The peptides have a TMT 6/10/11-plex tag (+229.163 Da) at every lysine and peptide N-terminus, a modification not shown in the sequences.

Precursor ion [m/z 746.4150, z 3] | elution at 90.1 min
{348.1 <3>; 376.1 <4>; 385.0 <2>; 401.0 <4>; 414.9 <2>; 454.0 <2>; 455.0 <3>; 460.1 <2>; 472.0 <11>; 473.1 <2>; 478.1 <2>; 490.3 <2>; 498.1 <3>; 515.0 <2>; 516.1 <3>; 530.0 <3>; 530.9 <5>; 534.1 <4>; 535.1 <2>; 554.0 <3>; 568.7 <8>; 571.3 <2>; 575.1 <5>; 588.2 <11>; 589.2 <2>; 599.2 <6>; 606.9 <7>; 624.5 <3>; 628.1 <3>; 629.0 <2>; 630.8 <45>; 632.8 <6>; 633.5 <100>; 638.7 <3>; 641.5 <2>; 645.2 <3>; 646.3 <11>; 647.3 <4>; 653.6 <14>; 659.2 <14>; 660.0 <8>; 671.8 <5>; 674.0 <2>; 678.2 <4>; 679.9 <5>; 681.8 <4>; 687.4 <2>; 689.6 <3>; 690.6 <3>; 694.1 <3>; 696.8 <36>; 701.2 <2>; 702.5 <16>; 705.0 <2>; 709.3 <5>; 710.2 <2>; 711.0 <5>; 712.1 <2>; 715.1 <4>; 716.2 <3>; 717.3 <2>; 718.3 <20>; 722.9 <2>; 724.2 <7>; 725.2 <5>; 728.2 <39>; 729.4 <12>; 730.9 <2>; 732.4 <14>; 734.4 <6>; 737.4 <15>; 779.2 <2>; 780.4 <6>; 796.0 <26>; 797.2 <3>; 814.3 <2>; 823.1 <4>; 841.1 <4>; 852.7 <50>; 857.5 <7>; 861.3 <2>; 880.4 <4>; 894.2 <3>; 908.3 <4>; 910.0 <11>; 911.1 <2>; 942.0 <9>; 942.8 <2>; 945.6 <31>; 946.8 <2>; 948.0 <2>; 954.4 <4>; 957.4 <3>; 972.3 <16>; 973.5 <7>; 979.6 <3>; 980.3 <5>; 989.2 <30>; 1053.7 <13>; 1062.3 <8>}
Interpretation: TFTVTEKPEVIDASEL, probability 0.99
Mods: only the fixed ones | Theoretical neutral mass: 2236.2244 Da | Explained intensity: 37% | Backbone bonds with an ion: 7 of 15 | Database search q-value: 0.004 | From protein: Immunoglobulin G-binding protein G (spg, P06654) | Location: 277-292 | Taxon: Streptococcus sp. | Precursor neutral mass: 2236.223 Da | Stretches of unproven order: T1-K7, P8-V10
Fragment assignments: {"348.1": "y3", "633.5": "b7++", "737.4": "b9-H2O++", "796.0": "b10++", "852.7": "b11++", "910.0": "b12++", "945.6": "b13++", "972.3": "y9", "973.5": "y9 iso1", "989.2": "b14++", "1053.7": "b15++"}

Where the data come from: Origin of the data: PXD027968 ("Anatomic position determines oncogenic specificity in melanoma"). Source species: Homo sapiens. Recorded for this sample: strain: WM3918; material: melanoma cells; genotype: CRKL overexpression; extract: anti-V5 immunoprecipitation; multiplexed groups: V5-tagged CRKL bait (6 replicates) and untagged CRKL control (5 replicates). Protein cleavage by trypsin. Instrument: Orbitrap Fusion Lumos; fragmentation: CID. Fragment m/z values are accurate only to about 0.5.